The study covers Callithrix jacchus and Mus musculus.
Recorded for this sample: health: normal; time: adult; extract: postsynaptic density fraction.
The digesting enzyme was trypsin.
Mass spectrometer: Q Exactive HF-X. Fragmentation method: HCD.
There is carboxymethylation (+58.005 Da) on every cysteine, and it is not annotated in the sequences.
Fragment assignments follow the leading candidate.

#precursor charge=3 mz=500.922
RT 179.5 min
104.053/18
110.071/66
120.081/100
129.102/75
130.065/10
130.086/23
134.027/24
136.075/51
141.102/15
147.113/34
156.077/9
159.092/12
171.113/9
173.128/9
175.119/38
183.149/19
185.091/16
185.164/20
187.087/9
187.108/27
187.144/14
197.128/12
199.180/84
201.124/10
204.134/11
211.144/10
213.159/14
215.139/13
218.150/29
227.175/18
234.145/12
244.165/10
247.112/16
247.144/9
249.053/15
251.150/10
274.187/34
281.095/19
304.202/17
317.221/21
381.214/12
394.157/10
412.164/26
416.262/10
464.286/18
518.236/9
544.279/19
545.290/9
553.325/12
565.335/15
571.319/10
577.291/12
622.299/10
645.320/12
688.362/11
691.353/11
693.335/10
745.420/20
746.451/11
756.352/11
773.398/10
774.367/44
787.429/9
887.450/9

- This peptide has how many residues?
  A total of 13 residues.

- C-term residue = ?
  Residue: lysine (K).

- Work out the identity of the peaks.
  120.081 imm. F, 129.102 y1-H2O, 110.071 imm. H, 147.113 y1, 218.150 y2, 412.164 b3, 134.027 a1, 130.086 y1-NH3, 317.221 y3, 464.286 y4, 247.112 a2, 565.335 y5, 394.157 b3-H2O, 693.335 b6, 201.124 y2-NH3, 622.299 b5, 545.290 y10(2+)

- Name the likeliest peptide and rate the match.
  CLHPLANETFVAK
Certainty: almost certain
Next best: none close

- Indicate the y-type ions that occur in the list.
  y1, y2, y3, y4, y5 and y10.

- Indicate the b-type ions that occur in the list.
  b3, b5 and b6.

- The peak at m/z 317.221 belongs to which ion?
  The peak at m/z 317.221 is y3: the last 3 residues (VAK), charge 1+.